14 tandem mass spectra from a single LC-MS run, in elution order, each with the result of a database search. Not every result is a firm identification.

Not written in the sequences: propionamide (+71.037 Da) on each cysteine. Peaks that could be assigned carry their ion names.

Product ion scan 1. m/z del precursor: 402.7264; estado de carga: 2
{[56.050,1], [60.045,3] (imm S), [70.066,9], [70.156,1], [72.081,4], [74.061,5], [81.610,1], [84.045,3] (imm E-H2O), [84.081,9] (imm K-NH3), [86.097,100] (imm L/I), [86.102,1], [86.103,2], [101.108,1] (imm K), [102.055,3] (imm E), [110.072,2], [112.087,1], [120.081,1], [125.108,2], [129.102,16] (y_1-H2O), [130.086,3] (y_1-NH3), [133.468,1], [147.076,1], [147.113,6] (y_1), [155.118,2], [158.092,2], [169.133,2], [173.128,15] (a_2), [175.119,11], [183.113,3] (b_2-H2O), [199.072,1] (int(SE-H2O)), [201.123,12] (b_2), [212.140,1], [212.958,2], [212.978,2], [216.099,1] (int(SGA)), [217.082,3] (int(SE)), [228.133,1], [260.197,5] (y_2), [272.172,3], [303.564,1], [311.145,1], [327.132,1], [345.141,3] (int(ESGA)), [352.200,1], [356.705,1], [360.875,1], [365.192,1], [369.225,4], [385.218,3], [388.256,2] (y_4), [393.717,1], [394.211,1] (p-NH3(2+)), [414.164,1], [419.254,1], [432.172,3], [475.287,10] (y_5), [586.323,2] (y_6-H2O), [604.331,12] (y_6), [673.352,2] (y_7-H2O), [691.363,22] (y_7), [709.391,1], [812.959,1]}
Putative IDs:
1. LSESGAIK	0.98

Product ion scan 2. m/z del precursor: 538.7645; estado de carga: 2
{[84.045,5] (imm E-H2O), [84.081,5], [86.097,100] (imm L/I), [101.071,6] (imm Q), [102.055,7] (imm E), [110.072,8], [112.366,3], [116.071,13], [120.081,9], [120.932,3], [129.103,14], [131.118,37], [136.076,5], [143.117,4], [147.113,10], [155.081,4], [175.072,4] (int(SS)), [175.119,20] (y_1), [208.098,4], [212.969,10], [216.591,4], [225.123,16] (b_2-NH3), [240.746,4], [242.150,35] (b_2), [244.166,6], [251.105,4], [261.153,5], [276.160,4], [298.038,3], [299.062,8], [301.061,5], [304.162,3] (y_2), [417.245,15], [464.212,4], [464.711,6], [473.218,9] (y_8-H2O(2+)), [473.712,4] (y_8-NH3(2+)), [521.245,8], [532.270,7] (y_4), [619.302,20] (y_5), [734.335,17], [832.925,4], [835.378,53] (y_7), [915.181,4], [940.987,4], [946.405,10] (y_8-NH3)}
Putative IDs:
1. LQESSEVER	0.80

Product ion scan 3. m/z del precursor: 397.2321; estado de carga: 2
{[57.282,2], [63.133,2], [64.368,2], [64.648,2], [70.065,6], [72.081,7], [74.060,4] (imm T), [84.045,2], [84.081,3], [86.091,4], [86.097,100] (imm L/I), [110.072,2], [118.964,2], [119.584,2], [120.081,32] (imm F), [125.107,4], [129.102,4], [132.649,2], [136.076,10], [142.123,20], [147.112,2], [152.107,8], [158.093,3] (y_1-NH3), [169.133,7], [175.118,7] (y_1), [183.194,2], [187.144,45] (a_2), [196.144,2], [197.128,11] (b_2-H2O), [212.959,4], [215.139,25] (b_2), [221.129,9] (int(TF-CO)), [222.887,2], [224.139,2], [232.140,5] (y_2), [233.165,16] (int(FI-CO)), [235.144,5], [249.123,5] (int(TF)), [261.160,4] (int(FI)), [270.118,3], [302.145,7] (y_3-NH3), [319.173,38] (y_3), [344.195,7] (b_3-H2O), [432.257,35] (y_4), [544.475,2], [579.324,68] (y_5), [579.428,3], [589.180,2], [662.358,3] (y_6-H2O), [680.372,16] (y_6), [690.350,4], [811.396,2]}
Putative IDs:
1. LTFISGR	0.95

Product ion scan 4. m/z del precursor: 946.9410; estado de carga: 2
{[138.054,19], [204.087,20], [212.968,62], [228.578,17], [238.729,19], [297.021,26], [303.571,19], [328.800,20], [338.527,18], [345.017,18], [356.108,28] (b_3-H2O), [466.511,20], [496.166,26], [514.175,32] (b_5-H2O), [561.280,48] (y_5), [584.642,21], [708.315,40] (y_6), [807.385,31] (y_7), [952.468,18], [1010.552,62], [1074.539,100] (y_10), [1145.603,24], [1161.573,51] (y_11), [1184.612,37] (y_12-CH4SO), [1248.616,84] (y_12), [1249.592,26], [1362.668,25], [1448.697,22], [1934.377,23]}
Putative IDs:
1. EEDASLSSPAVVM(ox)PTMGR	0.90

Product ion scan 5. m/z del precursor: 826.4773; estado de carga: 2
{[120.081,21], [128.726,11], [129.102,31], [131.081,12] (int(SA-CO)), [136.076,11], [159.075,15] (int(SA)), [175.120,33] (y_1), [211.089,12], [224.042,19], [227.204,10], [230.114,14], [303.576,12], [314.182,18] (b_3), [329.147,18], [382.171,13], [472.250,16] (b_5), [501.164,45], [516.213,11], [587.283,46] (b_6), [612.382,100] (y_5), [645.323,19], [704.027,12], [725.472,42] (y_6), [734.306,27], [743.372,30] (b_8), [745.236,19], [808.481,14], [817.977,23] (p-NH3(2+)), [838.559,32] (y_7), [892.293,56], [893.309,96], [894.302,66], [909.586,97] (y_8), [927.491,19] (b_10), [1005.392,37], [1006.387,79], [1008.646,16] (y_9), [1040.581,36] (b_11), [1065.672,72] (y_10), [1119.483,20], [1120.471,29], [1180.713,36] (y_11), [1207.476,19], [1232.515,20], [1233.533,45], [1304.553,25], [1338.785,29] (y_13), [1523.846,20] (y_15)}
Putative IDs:
1. KGQSADGVAIIPVLQR	0.99

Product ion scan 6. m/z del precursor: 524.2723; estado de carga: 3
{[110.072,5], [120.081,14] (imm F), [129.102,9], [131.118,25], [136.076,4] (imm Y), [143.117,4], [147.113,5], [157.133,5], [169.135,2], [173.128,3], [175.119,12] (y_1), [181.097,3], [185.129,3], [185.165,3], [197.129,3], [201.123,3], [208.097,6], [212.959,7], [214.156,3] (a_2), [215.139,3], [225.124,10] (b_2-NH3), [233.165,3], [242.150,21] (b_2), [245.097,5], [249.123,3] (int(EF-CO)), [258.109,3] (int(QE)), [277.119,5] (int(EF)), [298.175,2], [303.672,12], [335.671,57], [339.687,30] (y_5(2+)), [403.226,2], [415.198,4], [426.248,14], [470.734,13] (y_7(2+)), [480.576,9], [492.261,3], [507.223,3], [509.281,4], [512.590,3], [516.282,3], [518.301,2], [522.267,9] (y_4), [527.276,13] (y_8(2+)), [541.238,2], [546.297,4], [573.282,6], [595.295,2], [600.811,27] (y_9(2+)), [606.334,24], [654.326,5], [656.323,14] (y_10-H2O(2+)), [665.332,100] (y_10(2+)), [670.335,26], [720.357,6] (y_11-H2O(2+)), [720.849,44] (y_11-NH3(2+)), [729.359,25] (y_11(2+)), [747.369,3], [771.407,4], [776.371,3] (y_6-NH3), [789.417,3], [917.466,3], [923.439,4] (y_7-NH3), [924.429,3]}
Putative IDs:
1. LQEFLFDRPYSR	0.99
Probable co-eluting peptide: AIM(ox)TLVSGIPM(ox)GPPR, 3+, precursor 524.61. Ions: 185.13 b_2 | 426.25 y_4 | 546.30 b_5 | 573.28 y_5 | 670.34 y_6 | 789.42 b_8

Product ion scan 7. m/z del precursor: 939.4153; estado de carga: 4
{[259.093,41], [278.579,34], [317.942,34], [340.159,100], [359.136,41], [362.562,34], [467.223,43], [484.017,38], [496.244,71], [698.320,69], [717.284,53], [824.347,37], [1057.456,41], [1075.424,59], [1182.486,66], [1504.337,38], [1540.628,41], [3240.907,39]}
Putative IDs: unassigned

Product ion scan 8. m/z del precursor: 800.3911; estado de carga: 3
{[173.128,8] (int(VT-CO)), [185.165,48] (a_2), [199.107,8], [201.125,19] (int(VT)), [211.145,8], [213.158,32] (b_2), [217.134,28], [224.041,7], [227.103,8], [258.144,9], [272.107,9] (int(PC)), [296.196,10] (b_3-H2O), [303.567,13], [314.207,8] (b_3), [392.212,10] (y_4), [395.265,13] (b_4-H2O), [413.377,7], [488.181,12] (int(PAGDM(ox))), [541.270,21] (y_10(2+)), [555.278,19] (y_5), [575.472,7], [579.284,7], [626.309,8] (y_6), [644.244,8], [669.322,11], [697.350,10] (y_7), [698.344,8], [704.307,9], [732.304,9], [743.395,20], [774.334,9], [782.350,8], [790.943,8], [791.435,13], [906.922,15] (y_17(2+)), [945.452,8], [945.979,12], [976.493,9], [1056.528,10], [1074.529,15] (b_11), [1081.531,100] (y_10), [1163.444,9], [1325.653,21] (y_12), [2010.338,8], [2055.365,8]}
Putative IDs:
1. IVTVSSPAGDM(ox)PFPCLAAYGTSK	0.90

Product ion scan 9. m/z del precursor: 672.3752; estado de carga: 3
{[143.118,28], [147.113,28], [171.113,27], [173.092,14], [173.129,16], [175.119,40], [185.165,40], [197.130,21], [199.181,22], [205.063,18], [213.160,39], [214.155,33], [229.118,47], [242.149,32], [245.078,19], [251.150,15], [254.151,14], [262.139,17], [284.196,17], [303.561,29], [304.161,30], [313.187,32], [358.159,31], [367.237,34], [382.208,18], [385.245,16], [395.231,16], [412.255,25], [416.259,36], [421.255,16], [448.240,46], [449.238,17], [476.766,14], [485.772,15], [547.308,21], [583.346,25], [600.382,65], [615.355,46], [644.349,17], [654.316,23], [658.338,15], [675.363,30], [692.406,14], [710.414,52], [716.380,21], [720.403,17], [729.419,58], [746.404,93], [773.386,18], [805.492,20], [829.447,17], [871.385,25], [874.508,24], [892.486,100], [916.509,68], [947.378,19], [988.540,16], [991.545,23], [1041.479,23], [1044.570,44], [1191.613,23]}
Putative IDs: none found
Part of the spectrum fits: QLAVLGAGLM(ox)GAGIAQVSVDK, 3+, precursor 672.04. Ions: 147.11 y_1 | 242.15 b_2 | 262.14 y_2 | 313.19 b_3 | 412.26 b_4 | 448.24 y_4 | 547.31 y_5 | 675.36 y_6 | 710.41 b_8 | 746.40 y_7 | 916.51 y_9 | 1044.57 y_11

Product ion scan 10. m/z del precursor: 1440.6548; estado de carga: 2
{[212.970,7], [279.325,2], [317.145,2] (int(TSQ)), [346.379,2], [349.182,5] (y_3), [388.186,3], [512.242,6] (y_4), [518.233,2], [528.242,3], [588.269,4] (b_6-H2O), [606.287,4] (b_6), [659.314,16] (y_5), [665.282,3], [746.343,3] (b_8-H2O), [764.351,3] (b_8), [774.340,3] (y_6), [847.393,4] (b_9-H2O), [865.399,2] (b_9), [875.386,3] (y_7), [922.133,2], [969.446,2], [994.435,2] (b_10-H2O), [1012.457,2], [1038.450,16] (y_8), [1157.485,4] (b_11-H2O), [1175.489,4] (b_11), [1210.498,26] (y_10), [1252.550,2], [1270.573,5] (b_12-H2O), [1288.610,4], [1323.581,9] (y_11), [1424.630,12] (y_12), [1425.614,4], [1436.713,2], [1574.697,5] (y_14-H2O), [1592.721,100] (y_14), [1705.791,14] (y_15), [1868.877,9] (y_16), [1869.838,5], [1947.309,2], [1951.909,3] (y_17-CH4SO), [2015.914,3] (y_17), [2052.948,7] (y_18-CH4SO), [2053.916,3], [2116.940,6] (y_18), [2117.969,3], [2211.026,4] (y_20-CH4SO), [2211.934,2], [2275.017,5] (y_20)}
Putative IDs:
1. AFTSQASATM(ox)YLPATIGDYTDFYSSR	0.99

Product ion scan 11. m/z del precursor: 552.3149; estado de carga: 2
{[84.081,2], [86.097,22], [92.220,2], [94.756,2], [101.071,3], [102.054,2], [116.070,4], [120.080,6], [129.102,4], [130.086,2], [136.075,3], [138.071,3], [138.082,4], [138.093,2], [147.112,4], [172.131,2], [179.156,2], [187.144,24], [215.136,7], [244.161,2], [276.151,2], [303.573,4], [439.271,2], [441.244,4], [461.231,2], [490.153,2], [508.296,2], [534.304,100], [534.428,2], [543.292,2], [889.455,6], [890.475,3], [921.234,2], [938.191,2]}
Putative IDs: unassigned

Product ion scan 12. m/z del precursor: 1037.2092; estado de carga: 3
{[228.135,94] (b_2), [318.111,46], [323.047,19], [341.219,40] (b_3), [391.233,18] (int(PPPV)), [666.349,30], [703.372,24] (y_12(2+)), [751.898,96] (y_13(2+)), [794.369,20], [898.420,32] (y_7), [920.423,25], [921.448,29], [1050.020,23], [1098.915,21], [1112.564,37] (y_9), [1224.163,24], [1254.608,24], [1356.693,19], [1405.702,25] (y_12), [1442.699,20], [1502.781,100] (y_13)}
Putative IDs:
1. VQLASADYLVLASFEPPPVTIHQWNDAK	0.60

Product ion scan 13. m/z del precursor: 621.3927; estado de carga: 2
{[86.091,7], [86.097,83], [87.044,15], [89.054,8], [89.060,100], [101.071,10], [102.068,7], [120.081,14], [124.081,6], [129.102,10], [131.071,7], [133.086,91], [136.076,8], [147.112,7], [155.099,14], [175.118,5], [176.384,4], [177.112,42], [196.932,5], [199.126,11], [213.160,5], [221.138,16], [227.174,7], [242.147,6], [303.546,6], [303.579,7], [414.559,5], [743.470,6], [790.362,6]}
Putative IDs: no reliable match

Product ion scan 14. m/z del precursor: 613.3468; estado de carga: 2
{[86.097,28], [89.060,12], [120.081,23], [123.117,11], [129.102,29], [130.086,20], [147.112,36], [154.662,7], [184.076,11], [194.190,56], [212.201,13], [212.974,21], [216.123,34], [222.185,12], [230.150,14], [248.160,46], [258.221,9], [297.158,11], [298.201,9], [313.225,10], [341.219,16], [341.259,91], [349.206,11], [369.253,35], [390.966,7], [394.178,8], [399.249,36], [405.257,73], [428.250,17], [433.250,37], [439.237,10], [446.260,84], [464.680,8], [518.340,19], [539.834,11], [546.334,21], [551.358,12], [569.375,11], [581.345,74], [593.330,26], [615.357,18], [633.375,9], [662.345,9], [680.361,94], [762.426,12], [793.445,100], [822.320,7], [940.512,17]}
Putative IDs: unknown

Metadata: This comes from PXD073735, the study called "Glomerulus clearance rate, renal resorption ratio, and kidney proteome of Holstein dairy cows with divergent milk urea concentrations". The material is from Bos taurus. Sample conditions: strain: German Holstein; material: kidney cortex and medulla; medium: total mixed ration, 15% crude protein. Digestion: trypsin. Tandem mass spectra were obtained on Q Exactive HF.